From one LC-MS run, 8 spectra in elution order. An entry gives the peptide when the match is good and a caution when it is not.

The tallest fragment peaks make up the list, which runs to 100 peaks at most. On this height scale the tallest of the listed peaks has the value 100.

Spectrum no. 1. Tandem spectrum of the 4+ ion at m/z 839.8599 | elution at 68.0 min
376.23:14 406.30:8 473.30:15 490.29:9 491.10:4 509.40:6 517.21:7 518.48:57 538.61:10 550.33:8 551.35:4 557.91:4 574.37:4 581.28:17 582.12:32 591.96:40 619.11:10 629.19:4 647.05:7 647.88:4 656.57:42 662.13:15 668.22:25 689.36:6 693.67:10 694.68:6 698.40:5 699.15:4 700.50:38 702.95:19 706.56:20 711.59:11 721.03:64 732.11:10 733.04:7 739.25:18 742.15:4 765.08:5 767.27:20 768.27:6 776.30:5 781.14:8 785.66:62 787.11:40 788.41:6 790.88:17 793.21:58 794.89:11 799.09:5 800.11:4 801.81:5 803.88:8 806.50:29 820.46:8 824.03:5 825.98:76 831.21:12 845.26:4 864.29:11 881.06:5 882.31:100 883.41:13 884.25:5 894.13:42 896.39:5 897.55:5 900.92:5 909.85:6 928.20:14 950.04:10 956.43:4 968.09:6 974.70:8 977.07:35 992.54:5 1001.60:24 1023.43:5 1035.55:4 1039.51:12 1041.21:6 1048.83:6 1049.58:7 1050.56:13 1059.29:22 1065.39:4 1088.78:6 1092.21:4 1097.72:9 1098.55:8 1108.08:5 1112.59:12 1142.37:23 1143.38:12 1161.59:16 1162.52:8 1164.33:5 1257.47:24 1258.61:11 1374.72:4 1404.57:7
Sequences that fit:
* [+229.1629]-DGDSYDPYDFS[+79.9663]DTEEEM[+15.9949]PQVHTPK[+229.1629] (55%)
* [+229.1629]-DGDSYDPYDFSDT[+79.9663]EEEM[+15.9949]PQVHTPK[+229.1629] (45%)
The fragments leave the site open.
Annotated peaks (top candidate): 376.23: y1; 473.30: y2; 517.21: b3; 518.48: y7++; 574.37: y3; 591.96: y8++; 656.57: y9++; 702.95: b10++; 711.59: y4; 721.03: y10++; 739.25: y16+++ or a5; 767.27: b5; 768.27: b5 isotope; 785.66: y11++; 793.21: y18-H3PO4+++ or y17+++; 794.89: b12-H3PO4++; 825.98: y18+++; 845.26: b13-H3PO4++; 864.29: b6-H2O or y19+++; 882.31: b6; 883.41: b6 isotope; 909.85: b14-H3PO4++; 950.04: b14-H2O++; 974.70: b15-H3PO4++; 977.07: y14++; 1001.60: y15-H3PO4++; 1023.43: b15++; 1035.55: y7; 1050.56: y15++; 1059.29: y16-H3PO4++; 1108.08: y16++; 1112.59: b17-H3PO4++; 1142.37: b8; 1143.38: b8 isotope; 1161.59: b17++; 1257.47: b9; 1258.61: b9 isotope; 1404.57: b10

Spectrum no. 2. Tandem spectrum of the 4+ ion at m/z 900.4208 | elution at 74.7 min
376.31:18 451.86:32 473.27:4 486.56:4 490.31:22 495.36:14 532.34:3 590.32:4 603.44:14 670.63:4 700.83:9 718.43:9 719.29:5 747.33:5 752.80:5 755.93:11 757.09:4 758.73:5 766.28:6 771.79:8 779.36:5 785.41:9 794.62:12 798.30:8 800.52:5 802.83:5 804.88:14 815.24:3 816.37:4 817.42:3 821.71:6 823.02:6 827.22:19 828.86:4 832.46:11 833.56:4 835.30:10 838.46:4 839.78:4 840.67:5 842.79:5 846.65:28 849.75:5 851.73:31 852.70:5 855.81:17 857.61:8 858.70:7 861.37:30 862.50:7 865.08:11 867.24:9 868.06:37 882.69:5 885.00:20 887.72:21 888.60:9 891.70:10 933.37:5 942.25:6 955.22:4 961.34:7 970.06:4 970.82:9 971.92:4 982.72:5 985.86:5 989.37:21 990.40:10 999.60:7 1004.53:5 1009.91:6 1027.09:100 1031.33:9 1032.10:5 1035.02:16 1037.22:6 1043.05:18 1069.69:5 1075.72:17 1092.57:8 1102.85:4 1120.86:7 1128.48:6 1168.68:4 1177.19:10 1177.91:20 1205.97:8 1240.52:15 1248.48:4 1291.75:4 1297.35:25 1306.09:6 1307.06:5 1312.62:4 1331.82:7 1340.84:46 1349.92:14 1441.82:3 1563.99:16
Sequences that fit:
* [+229.1629]-S[+79.9663]S[+79.9663]QGTESGK[+229.1629]DSEQENGLGSLSPSDLNK[+229.1629] (30%)
* [+229.1629]-SSQGT[+79.9663]ES[+79.9663]GK[+229.1629]DSEQENGLGSLSPSDLNK[+229.1629] (15%)
* [+229.1629]-SS[+79.9663]QGT[+79.9663]ESGK[+229.1629]DSEQENGLGSLSPSDLNK[+229.1629] (10%)
* [+229.1629]-SS[+79.9663]QGTES[+79.9663]GK[+229.1629]DSEQENGLGSLSPSDLNK[+229.1629] (10%)
The fragments leave the site open.
Annotated peaks (top candidate): 376.31: y1; 451.86: y6++; 473.27: y2-NH3; 490.31: y2; 495.36: y7++; 603.44: y3; 718.43: y4; 719.29: y4 isotope; 857.61: b12-H3PO4++; 970.82: b13++; 985.86: b14-H3PO4++; 989.37: y7; 990.40: y7 isotope; 1035.02: b14++; 1043.05: b15-H3PO4++; 1177.19: b17++; 1205.97: b18++; 1240.52: b19-NH3++ or b19-H2O++

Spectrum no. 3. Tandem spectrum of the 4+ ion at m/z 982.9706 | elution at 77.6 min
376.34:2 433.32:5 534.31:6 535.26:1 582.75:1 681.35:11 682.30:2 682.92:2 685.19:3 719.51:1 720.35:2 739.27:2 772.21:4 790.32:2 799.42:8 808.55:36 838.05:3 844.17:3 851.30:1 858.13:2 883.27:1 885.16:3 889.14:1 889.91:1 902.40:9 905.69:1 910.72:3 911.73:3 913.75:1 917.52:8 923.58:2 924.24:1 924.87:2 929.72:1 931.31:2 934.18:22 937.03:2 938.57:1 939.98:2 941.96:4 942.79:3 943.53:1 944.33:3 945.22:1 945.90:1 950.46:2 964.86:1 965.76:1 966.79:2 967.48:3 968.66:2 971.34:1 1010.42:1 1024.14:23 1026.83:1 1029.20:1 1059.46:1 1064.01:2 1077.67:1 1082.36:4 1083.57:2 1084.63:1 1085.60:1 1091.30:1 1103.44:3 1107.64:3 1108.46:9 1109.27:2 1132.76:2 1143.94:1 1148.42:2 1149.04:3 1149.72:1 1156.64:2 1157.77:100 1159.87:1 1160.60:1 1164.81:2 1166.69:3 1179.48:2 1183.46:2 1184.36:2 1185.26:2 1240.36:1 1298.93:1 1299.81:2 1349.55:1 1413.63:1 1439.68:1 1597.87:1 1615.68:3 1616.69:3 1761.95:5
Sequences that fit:
* [+229.1629]-EAEYEES[+79.9663]VAK[+229.1629]EDQPAVPGETQGDSYFTGK[+229.1629] (90%)
* [+229.1629]-EAEY[+79.9663]EESVAK[+229.1629]EDQPAVPGETQGDSYFTGK[+229.1629] (5%)
The fragments leave the site open.
Calculated mass: 3927.8548 Da
Mass error: -0.4 ppm
Backbone bonds with an ion: 9 of 28
Annotated peaks (top candidate): 433.32: y2; 534.31: y3; 535.26: y3 isotope; 681.35: y4; 682.30: y4 isotope; 808.55: y13++; 838.05: b10++; 858.13: y14++; 902.40: b11++; 941.96: y16++; 1024.14: b13++; 1103.44: y8; 1108.46: b16-H3PO4++ or b15++; 1157.77: b16++; 1615.68: y13; 1616.69: y13 isotope

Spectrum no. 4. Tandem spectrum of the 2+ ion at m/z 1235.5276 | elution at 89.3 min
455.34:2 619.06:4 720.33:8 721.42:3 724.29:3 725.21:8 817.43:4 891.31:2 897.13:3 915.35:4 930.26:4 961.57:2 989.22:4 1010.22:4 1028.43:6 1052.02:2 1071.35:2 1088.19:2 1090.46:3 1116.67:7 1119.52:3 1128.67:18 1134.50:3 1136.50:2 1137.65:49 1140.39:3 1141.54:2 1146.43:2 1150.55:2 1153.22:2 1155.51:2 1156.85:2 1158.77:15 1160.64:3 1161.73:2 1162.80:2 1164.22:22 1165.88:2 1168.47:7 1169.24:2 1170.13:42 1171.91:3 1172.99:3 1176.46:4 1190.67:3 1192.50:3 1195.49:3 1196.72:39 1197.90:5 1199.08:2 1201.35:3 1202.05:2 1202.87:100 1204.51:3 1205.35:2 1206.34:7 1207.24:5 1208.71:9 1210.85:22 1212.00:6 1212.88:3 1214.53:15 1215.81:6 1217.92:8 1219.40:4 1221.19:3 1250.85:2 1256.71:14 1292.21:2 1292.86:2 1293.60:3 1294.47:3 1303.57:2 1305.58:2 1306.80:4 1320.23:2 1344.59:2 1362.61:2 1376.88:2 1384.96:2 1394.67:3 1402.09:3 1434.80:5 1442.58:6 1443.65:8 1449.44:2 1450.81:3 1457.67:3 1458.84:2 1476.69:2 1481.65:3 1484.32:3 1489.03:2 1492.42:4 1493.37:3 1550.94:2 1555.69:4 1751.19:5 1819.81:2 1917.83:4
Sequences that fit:
* [+229.1629]-S[+79.9663]SATSGDIWPGLSAYDNS[+79.9663]PR (25%)
* [+229.1629]-SS[+79.9663]ATSGDIWPGLSAYDNS[+79.9663]PR (25%)
* [+229.1629]-SSATS[+79.9663]GDIWPGLSAYDNS[+79.9663]PR (20%)
* [+229.1629]-SSAT[+79.9663]SGDIWPGLSAYDNS[+79.9663]PR (15%)
The fragments leave the site open.
Annotated peaks (top candidate): 455.34: y4-H3PO4; 725.21: b5-H2O; 817.43: b7-H3PO4; 891.31: y8-H3PO4; 915.35: b7; 989.22: y8; 1028.43: b8; 1116.67: b9-H3PO4; 1158.77: y11-H3PO4; 1196.72: b9-H2O; 1197.90: b9-H2O isotope; 1214.53: b9; 1256.71: y11; 1293.60: b10-H2O; 1294.47: b10-H2O isotope; 1344.59: y12-H3PO4; 1442.58: y12; 1457.67: y13-H3PO4; 1458.84: y13-H3PO4 isotope; 1481.65: b12; 1555.69: y13; 1819.81: b16-H3PO4; 1917.83: b16

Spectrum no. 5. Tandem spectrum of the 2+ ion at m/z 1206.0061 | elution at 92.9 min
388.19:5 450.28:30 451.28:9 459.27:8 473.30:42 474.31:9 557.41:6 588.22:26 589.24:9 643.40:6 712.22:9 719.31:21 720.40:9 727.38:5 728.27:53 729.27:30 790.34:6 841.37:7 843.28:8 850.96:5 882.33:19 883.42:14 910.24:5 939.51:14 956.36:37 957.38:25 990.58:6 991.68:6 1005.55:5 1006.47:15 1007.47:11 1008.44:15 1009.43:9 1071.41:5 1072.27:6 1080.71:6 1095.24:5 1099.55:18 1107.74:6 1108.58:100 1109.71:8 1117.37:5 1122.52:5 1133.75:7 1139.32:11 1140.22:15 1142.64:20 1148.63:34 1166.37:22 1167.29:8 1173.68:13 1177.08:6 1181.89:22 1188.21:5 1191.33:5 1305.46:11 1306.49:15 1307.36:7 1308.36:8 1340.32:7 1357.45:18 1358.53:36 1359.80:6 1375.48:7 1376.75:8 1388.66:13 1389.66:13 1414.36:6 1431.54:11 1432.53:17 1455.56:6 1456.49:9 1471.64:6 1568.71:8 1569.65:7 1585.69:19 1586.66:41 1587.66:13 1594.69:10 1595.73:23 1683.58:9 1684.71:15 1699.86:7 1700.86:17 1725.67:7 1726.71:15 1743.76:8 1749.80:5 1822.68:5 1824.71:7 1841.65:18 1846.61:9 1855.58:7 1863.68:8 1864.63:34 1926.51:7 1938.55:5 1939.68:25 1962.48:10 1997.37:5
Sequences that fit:
* [+229.1629]-SAAEMYGS[+79.9663]SFDLDYDFQR (65%)
* [+229.1629]-SAAEMYGSS[+79.9663]FDLDYDFQR (35%)
The fragments leave the site open.
Annotated peaks (top candidate): 388.19: b2; 450.28: y3; 451.28: y3 isotope; 459.27: b3; 588.22: b4; 589.24: b4 isotope; 719.31: b5; 720.40: b5 isotope; 728.27: y5; 729.27: y5 isotope; 843.28: y6; 882.33: b6; 939.51: b7; 956.36: y7; 957.38: y7 isotope; 1008.44: b8-H3PO4; 1009.43: b8-H3PO4 isotope; 1071.41: y8; 1305.46: y10; 1357.45: b11-H3PO4; 1431.54: y12-H3PO4; 1568.71: b12; 1569.65: b12 isotope; 1585.69: b13-H3PO4; 1594.69: y13-H3PO4; 1683.58: b13; 1725.67: y14-H3PO4; 1846.61: b14; 1863.68: b15-H3PO4

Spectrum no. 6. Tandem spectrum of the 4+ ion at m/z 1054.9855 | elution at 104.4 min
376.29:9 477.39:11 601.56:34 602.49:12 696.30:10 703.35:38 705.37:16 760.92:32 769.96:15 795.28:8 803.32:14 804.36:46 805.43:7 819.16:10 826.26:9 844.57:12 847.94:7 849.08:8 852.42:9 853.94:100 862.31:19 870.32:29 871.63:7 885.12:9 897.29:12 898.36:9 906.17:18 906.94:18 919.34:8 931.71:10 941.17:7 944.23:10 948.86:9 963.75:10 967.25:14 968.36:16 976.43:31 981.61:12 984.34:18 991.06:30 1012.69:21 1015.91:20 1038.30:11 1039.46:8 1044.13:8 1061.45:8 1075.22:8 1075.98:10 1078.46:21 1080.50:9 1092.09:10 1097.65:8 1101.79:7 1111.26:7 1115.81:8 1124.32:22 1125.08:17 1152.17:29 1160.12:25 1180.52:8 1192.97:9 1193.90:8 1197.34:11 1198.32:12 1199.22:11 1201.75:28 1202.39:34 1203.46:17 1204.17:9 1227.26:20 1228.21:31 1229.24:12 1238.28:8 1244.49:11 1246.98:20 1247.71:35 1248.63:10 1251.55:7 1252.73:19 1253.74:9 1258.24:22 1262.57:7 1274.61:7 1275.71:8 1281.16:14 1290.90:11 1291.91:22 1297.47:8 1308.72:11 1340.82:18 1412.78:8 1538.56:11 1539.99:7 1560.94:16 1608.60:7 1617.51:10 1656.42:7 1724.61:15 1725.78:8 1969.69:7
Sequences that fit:
* [+229.1629]-EEGEGMETTDTESVSSASTYTQSLEQLLNS[+79.9663]PETK[+229.1629] (99%)
Calculated mass: 4215.9184 Da
Mass error: -1.3 ppm
Backbone bonds with an ion: 13 of 33
Annotated peaks: 376.29: y1; 477.39: y2; 703.35: y4; 852.42: y5-H2O; 862.31: b6; 870.32: y5; 976.43: b17-H2O++; 981.61: y15-H3PO4++; 984.34: y6; 991.06: b7; 1080.50: y7-NH3; 1097.65: y7; 1111.26: y18-H3PO4++; 1160.12: y18++; 1198.32: y20-H3PO4++; 1202.39: b21-H2O++; 1246.98: y20++; 1275.71: b22++; 1538.56: b12; 1560.94: b27++; 1617.51: b28++; 1724.61: b14; 1725.78: b14 isotope; 1969.69: b17

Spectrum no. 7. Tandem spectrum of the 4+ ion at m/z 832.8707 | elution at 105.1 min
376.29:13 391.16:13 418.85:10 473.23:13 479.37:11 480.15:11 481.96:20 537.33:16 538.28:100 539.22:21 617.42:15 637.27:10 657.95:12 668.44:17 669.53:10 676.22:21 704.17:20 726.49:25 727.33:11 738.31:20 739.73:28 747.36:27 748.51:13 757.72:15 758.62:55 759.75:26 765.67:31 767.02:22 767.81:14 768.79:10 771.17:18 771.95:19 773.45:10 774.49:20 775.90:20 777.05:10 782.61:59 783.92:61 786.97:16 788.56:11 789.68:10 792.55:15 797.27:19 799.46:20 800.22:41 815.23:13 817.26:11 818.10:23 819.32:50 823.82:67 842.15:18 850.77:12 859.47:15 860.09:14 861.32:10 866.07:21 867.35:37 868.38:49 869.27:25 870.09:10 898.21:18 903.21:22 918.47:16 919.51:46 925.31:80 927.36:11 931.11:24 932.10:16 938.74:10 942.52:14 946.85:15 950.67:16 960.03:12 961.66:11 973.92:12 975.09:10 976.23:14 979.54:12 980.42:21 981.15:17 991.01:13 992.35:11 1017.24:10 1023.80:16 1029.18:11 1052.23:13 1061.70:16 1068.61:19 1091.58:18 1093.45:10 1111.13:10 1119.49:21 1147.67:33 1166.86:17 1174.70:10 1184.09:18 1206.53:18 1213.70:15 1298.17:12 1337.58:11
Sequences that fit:
* [+229.1629]-YGLLANTEDPTEMAS[+79.9663]LDSDEETVFESR (45%)
* [+229.1629]-YGLLANTEDPTEMASLDS[+79.9663]DEETVFESR (45%)
* [+229.1629]-YGLLANTEDPT[+79.9663]EMASLDSDEETVFESR (10%)
The fragments leave the site open.
Annotated peaks (top candidate): 391.16: y3; 538.28: y4; 539.22: y4 isotope; 637.27: y5; 676.22: b4; 738.31: y6; 747.36: b5; 748.51: b5 isotope; 783.92: y14-H3PO4++; 797.27: y13++; 823.82: b13-H2O++ or y14-H2O++; 867.35: y7; 868.38: b14++; 1091.58: b8; 1119.49: y19++; 1184.09: y20++; 1206.53: b9

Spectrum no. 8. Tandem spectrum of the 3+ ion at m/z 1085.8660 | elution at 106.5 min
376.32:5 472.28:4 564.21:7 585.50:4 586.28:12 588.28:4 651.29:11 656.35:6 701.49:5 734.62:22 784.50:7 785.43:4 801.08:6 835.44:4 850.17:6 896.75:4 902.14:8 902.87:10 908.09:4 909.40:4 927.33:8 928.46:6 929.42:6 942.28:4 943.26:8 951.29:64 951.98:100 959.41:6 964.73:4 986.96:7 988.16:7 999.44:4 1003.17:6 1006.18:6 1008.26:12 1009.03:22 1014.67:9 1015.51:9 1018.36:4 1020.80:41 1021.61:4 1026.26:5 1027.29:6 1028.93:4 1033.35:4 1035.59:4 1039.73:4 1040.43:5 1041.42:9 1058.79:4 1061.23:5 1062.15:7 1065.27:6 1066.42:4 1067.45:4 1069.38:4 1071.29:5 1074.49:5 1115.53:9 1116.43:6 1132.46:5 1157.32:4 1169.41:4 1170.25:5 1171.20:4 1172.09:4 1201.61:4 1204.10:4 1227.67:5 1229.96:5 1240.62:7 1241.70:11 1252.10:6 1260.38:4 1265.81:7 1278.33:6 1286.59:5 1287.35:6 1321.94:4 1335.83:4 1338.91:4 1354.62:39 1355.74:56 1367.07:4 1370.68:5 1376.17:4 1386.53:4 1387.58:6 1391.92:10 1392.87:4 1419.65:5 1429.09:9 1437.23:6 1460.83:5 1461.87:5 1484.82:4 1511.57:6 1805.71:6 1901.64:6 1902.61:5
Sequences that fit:
* [+229.1629]-ELPSQASGGLANPPPVNLEDS[+79.9663]LDEDLIR (90%)
Calculated mass: 3254.5911 Da
Mass error: -4.6 ppm
Backbone bonds with an ion: 10 of 27
Annotated peaks: 472.28: b2; 656.35: b4; 784.50: b5; 785.43: b5 isotope; 902.87: y15++; 951.29: y16++; 1008.26: y17++; 1040.43: y8; 1240.62: b11; 1354.62: b12; 1370.68: b24++; 1484.82: b26++; 1511.57: y12

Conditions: The sample analysed here came from Homo sapiens. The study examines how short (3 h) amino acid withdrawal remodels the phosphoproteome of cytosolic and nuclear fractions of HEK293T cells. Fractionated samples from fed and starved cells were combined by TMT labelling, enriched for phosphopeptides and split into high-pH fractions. Nuclear/cytosolic fractionation; LysC/trypsin digestion, TMT labelling and pooling, Fe-NTA phosphopeptide enrichment, high-pH reversed-phase fractionation (6 fractions); nanoLC on Accucore150 C18, Orbitrap Fusion Lumos, SPS-MS3 TMT. The sample: strain: HEK293T; material: cells; extract: phosphopeptide enrichment (Fe-NTA); fraction: 4. Proteins were cut into peptides with trypsin. The measurements used Orbitrap Fusion Lumos as the mass spectrometer and CID for fragmentation. The fragment scans are low resolution (about ±0.5 m/z).